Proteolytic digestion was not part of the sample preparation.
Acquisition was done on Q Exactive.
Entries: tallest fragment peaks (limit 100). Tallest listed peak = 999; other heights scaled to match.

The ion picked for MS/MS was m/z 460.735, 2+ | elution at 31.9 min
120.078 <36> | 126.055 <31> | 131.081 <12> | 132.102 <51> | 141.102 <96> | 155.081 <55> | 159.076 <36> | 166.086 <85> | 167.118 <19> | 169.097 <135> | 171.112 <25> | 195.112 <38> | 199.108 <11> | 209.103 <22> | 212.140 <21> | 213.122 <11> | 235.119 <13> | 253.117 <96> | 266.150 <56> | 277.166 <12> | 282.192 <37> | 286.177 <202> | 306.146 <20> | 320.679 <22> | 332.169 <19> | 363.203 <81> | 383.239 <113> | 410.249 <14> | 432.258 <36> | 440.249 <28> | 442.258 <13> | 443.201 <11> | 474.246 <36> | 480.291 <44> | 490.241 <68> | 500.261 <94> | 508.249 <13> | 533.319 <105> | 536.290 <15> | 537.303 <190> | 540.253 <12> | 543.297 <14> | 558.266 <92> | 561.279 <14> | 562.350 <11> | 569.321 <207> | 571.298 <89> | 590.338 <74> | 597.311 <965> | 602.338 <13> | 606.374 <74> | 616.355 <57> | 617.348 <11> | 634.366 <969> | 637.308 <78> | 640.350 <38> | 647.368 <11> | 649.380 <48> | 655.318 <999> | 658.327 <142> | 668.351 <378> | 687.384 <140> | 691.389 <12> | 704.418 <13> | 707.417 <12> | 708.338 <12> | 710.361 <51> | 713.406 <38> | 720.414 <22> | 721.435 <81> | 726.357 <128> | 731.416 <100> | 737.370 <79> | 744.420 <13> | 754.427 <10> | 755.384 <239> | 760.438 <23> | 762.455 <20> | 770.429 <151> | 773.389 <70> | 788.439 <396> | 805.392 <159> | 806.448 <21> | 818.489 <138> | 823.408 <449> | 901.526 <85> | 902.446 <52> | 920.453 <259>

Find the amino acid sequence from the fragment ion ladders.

A neutral mass of 919.455 Da follows from the precursor at m/z 460.735 with charge 2+.

We read the y series from the C-terminus, starting from water plus a proton (19.018):
y1 166.086: +147.068 = F
y2 253.117: +87.031 = S
y 558.266: +305.149 = a stretch of undetermined residues
y 655.318: +97.052 = P
y 726.357: +71.039 = A
y 823.408: +97.051 = P
Delta (MH+ - last y): 97.05 = P

b ladder (N-terminus first), start = proton (1.007):
b2 195.112: +194.105 = a mass that would fit P + P
b3 266.150: +71.038 = A
b4 363.203: +97.053 = P
b6 597.311: +234.108 = possibly A + Y, or F + S, or H + P
b7 668.351: +71.040 = A
b8 755.384: +87.033 = S
MH+ less water exceeds the last b ion by 147.07, corresponding to F

That gives PPAP{234.108}ASF; these steps do not settle the rest.

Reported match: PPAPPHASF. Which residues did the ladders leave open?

- PH: calculated 234.112, observed 234.108
Its calculated mass is 919.455 Da, and the precursor gives 919.455.

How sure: firm, 99%
Annotated peaks:
ion	m/z
y(1)	166.086
y(2)	253.117
y(5)	558.266
y(6)	655.318
y(7)	726.357
y(8)	823.408
b(2)	195.112
b(3)	266.150
b(4)	363.203
b(6)	597.311
b(7)	668.351
b(8)	755.384
y(3)-18	306.146
y(4)-18	443.201
y(5)-18	540.253
y(6)-18	637.308
y(7)-18	708.338
y(8)-18	805.392
b(8)-18	737.370
a(2)	167.118
a(6)	569.321
int AS-28	131.081
int PA-28	141.102
int AS	159.076
int PA	169.097
int HA	209.103
int PH	235.119
int PPH	332.169
int PPHAS	490.241
int PAPPH	500.261
int PAPPHA	571.298
F immonium	120.078